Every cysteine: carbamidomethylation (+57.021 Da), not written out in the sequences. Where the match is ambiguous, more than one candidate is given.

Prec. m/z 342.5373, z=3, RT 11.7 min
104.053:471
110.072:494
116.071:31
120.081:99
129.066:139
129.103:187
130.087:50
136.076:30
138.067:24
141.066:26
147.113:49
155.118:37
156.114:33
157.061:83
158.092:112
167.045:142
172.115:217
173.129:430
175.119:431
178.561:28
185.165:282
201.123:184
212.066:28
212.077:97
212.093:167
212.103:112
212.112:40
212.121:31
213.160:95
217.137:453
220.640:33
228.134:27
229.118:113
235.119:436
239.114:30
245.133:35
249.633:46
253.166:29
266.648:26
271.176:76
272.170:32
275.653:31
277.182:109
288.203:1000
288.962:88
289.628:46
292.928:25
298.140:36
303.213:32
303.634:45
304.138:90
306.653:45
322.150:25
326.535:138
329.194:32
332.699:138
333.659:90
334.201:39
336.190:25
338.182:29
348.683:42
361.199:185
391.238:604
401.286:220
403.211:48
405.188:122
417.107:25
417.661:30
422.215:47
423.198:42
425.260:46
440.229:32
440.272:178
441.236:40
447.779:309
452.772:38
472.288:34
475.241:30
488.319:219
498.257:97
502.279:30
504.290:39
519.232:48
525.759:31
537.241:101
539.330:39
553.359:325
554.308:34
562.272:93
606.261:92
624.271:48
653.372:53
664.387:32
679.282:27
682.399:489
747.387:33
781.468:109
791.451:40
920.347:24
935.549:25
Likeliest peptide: MIVELHRK (prob. 99%)
Modifications: none | Calculated mass: 1024.5852 Da | Error: +4.8 ppm | Source protein: Protein cramped-like (CRAMP1, Q96RY5) | Protein's organism: Homo sapiens | Observed mass: 1024.590 Da
Matched peaks: 104.053 immonium M; 110.072 immonium H; 129.103 y(1)-H2O; 130.087 y(1)-NH3; 147.113 y(1); 217.137 a(2); 220.640 y(3)++; 245.133 b(2); 277.182 y(4)++; 303.213 y(2); 332.699 y(5)-H2O++; 391.238 y(6)++; 440.272 y(3); 447.779 y(7)++; 553.359 y(4); 664.387 y(5)-H2O; 682.399 y(5); 781.468 y(6)

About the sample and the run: Derived from Homo sapiens. The sample: strain: U2OS; material: cells; method: Q Exactive HF; fraction: F5. The proteins underwent trypsin digestion. Fragmentation | HCD.